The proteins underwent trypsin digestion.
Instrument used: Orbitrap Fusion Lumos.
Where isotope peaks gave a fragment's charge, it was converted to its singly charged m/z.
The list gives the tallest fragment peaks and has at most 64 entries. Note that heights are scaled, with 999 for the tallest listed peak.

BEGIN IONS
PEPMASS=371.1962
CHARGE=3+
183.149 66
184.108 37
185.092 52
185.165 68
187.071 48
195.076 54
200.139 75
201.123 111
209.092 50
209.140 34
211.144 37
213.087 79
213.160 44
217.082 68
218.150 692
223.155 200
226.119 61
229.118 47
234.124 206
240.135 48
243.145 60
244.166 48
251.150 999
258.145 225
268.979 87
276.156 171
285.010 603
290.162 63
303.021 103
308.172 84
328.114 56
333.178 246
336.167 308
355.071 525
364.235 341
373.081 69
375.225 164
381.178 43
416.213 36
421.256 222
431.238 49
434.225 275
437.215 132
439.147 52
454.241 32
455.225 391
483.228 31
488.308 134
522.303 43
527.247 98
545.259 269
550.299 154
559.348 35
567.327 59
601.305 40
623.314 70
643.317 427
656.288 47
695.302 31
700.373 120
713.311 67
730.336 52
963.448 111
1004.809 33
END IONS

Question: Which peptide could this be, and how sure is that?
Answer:
1. IHLGEQTDAK - 99%

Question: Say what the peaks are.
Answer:
218.150: y2
333.178: y3
434.225: y4
251.150: b2
364.235: b3
421.256: b4
550.299: b5
200.139: y2-18
201.123: y2-17
416.213: y4-18
545.259: y5-17
730.336: y7-18
223.155: a2
522.303: a5
308.172: internal-HLG
437.215: internal-HLGE

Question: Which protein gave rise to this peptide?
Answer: Midasin (MDN1, Q12019), residues 341 to 350.

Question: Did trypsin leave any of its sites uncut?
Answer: None were missed.